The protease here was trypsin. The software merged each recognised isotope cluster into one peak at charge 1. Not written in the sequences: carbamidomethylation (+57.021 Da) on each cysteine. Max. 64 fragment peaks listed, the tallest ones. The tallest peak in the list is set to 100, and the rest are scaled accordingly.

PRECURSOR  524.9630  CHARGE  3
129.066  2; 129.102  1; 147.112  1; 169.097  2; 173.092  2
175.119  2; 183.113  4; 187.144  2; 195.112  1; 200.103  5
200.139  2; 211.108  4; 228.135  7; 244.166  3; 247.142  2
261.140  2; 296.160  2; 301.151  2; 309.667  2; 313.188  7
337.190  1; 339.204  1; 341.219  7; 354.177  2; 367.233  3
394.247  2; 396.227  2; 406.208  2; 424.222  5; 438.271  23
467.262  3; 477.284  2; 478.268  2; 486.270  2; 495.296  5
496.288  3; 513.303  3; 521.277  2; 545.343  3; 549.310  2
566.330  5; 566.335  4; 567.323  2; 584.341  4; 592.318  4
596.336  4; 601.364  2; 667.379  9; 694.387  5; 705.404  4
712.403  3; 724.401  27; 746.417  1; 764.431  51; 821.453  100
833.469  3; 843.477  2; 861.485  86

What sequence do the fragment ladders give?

Taking the precursor at m/z 524.9630 with its charge of 3+, we get a neutral mass of 1571.867 Da.

The y series is read from the C-terminus and starts from water plus a proton (19.018):
y1 147.112: +128.094 = K
y2 244.166: +97.054 = P
y3 341.219: +97.053 = P
y4 438.271: +97.052 = P
y6 596.336: +158.065 = possibly A + S, or G + T
y7 667.379: +71.043 = A
y8 764.431: +97.052 = P
y9 861.485: +97.054 = P
Intact peptide (MH+) less the final y ion: 711.39 = a stretch of undetermined residues

b series (read from the N-terminus; start 1.007, a proton):
b2 200.103: +199.096 = possibly A + Q
b3 313.188: +113.085 = L/I
b5 513.303: +200.115 = possibly L/I + S, or T + V
b6 584.341: +71.038 = A
b7 712.403: +128.062 = Q

Putting the steps together: <gap 199.096>L<gap 200.115>AQPPA<gap 158.065>PPPK. This is not a full sequence. Mass does not tell L from I, so L stands for either.

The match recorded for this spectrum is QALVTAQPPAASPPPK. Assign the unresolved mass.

QA accounts for the 199.096 gap (calc. 199.096).
VT accounts for the 200.115 gap (calc. 200.116).
AS accounts for the 158.065 gap (calc. 158.069).
The whole peptide comes to 1571.867 Da, against 1571.867 measured.

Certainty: 0.99
Fragment matches: y9 at 861.485, y8 at 764.431, y4 at 438.271, y7 at 667.379, b3 at 313.188, y3 at 341.219, b7-H2O at 694.387, b6-H2O at 566.330, internal-PPAAS at 424.222, b2 at 200.103, b5-H2O at 495.296, y6 at 596.336, b6 at 584.341, y2 at 244.166, b7 at 712.403, b5 at 513.303, internal-PPAASP at 521.277, internal-TAQ at 301.151, b3-NH3 at 296.160, y10-H2O++ at 486.270, y9-H2O at 843.477, internal-PA at 169.097, internal-TA at 173.092, b4-H2O at 394.247, y1 at 147.112, y8-H2O at 746.417, y1-H2O at 129.102, internal-PP at 195.112, internal-PPAA at 337.190